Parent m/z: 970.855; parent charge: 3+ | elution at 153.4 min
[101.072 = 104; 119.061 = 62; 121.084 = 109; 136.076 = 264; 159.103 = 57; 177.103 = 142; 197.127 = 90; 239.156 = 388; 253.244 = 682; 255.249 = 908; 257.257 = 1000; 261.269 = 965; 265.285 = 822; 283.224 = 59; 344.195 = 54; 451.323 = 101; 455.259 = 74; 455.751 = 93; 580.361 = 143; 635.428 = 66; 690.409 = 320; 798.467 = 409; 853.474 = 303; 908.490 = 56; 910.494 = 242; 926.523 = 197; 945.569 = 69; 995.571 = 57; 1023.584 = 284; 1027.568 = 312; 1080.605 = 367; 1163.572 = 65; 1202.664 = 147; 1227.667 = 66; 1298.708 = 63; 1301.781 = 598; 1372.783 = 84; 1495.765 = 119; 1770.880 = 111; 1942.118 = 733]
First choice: [+304.2071]-ANTVYGLGFASEQQLTQFAEK[+304.2071] 99%
Calculated monoisotopic mass: 2909.5420 Da; Bond coverage: 13 of 20; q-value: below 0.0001; Measured neutral mass: 2909.543 Da; Residues whose order the peaks leave open: A1-V4, S11-Q14, F18-A19
Ions assigned: Q immonium 101.072, Y immonium 136.076, y(1) 451.323, y(5)-NH3(2+) 455.259, y(2) 580.361, b(4) 690.409, y(4) 798.467, b(5) 853.474, b(6) 910.494, y(5) 926.523, b(7) 1023.584, y(6) 1027.568, b(8) 1080.605, b(9) 1227.667, b(10) 1298.708, b(14) 1770.880

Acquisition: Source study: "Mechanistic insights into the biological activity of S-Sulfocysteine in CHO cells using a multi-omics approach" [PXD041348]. Organism of origin: Cricetulus griseus. Sample details: run type: fraction series; strain: CHO-K1 GS; material: cells; extract: tryptic peptides, high pH reversed-phase fraction; fraction: fraction 3. For digestion, trypsin was used. Which instrument? timsTOF Pro.